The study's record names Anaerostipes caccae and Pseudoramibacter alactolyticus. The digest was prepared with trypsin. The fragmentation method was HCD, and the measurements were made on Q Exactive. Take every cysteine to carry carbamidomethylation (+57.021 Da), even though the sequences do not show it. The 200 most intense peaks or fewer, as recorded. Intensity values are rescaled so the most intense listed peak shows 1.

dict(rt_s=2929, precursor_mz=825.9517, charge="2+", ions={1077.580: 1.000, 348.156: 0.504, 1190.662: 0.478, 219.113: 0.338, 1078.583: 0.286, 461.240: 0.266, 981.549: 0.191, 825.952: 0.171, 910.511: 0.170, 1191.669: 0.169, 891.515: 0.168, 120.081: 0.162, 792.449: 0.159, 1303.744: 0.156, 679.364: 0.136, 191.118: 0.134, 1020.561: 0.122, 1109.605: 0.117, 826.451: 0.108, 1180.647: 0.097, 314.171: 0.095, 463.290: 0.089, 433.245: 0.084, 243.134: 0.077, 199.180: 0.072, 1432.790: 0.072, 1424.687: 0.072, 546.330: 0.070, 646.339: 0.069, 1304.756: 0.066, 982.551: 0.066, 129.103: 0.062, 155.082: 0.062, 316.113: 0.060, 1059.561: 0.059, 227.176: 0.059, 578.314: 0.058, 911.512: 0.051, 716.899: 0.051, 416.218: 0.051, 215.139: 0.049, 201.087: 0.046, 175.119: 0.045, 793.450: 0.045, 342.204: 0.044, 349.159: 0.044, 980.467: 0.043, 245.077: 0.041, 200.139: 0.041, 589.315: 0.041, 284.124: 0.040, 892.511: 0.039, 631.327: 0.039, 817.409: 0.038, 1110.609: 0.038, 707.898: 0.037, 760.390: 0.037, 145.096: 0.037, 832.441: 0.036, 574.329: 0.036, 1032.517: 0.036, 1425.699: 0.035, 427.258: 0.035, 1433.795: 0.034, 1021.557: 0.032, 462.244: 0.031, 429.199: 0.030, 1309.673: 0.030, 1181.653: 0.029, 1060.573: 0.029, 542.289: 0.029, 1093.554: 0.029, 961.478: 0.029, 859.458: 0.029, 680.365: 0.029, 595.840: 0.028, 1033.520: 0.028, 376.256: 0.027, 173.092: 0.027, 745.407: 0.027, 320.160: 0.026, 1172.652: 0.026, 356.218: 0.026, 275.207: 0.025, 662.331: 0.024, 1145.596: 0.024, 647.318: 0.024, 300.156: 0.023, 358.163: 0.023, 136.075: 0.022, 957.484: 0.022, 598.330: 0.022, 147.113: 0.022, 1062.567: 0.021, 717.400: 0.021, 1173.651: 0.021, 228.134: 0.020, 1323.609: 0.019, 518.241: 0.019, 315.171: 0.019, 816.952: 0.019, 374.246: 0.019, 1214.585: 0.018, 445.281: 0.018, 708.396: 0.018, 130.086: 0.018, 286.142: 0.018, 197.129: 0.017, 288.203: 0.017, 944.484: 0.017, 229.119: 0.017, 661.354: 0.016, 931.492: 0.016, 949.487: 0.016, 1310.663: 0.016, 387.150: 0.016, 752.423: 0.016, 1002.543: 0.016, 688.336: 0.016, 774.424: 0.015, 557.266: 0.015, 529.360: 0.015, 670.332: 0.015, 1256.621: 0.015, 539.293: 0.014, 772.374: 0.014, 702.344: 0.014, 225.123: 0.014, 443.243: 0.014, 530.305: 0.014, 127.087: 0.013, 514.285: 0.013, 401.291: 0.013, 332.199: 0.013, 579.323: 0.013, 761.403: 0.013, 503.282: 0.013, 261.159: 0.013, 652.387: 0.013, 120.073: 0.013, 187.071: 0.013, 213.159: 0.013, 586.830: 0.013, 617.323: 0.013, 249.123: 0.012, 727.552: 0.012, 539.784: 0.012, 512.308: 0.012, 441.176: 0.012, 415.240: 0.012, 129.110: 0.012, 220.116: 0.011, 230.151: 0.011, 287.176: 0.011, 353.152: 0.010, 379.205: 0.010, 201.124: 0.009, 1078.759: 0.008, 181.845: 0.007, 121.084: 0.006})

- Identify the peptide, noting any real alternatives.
  FAELLGEVLTDSTKK (0.99)

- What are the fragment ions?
  immonium F at 120.081; immonium F 13C at 121.084; y1-H2O at 129.103; y1-NH3 at 130.086; y1 at 147.113; int AE-CO at 173.092; int GE at 187.071; a2 at 191.118; int LT-H2O at 197.129; int LL-CO at 199.180; int AE at 201.087; int EV-CO at 201.124; int VL at 213.159; int LT at 215.139; b2 at 219.113; b2 13C at 220.116; int EL-H2O at 225.123; int LL at 227.176; int EV at 229.119; int TK at 230.151; int EL at 243.134; y2 at 275.207; int GEV at 286.142; int LGE at 300.156; int AEL at 314.171; int AEL 13C at 315.171; a3 at 320.160; int EVL at 342.204; b3 at 348.156; b3 13C at 349.159; int ELL at 356.218; y3 at 376.256; int AELL at 427.258; a4 at 433.245; y4-H2O at 445.281; b4 at 461.240; b4 13C at 462.244; y4 at 463.290; y10++ at 539.293; a5 at 546.330; b5 at 574.329; y5 at 578.314; y11-H2O++ at 586.830; y11++ at 595.840; y6-H2O at 661.354; y6-NH3 at 662.331; y6 at 679.364; y6 13C at 680.365; y13-H2O++ at 707.898; y13-H2O++ 13C at 708.396; y13++ at 716.899; y13++ 13C at 717.400; y14++ at 752.423; b7 at 760.390; y7 at 792.449; y7 13C at 793.450; parent-H2O++ at 816.952; parent++ at 825.952; parent++ 13C at 826.451; b8 at 859.458; y8 at 891.515; y8 13C at 892.511; y9-H2O at 1002.543; y9 at 1020.561; y9 13C at 1021.557; y10-H2O at 1059.561; y10-H2O 13C at 1060.573; y10 at 1077.580; y10 13C at 1078.583; y11-H2O at 1172.652; y11-H2O 13C at 1173.651; y11 at 1190.662; y11 13C at 1191.669; y12 at 1303.744; y12 13C at 1304.756; y13 at 1432.790; y13 13C at 1433.795

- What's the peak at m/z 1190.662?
  The peak at m/z 1190.662 is the ion y11, which here means the last 11 residues (LGEVLTDSTKK), charge 1+.